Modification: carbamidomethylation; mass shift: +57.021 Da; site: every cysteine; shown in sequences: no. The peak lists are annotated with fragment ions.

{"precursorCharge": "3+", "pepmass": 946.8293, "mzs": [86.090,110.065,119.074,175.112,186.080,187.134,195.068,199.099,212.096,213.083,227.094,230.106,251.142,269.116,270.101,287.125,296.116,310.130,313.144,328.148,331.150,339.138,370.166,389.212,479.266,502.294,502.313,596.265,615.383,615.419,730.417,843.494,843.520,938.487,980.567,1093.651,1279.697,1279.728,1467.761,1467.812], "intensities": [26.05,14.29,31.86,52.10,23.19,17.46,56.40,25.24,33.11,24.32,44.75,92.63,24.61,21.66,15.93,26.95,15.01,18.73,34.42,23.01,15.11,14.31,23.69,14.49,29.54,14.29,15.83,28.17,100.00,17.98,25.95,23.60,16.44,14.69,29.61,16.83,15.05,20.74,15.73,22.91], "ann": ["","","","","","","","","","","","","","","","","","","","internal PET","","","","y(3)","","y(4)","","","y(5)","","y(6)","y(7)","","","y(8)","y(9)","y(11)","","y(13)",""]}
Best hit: TQTNPETGQTIISGMGELHLDIIVDR (confidence 90%)
PTMs: none; Precursor mass error: +15.2 ppm; Backbone bonds with an ion: 9 of 25; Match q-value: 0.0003; Measured neutral mass: 2837.466 Da

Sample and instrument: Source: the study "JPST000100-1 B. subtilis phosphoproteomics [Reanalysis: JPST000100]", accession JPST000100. Sample: Bacillus subtilis. Experimental condition: extract: phosphopeptide enrichment. Protein digestion was performed with trypsin. Instrument of acquisition: TripleTOF 5600.